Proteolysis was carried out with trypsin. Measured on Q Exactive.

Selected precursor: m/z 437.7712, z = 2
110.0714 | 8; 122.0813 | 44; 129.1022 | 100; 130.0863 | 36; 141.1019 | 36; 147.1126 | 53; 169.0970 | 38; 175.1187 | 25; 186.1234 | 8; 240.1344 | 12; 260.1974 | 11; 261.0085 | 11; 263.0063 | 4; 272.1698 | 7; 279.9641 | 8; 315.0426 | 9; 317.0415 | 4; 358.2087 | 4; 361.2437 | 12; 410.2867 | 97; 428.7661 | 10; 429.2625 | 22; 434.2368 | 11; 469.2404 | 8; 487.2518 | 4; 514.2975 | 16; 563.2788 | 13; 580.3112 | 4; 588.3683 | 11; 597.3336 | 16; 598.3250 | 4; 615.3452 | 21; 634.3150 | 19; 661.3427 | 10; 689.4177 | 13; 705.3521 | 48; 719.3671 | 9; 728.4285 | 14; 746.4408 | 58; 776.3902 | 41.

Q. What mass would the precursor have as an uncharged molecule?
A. With 1.00728 as the proton mass, (m/z − 1.00728) × 2 = 873.528 Da.

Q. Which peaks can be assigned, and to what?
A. 129.1022 y1-H2O | 130.0863 y1-NH3 | 147.1126 y1 | 169.0970 b2-NH3 | 186.1234 b2 | 260.1974 y2 | 361.2437 y3 | 428.7661 p-H2O 2+ | 514.2975 b6 | 588.3683 y6 | 597.3336 b7-H2O | 615.3452 b7 | 689.4177 y7 | 728.4285 b8 | 746.4408 y8

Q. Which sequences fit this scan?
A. KGTGGITIK [high]

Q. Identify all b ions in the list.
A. b2, b6, b7 and b8.

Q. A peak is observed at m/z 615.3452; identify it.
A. The peak at m/z 615.3452 is assigned to b7, which represents the first 7 residues (KGTGGIT), charge 1+.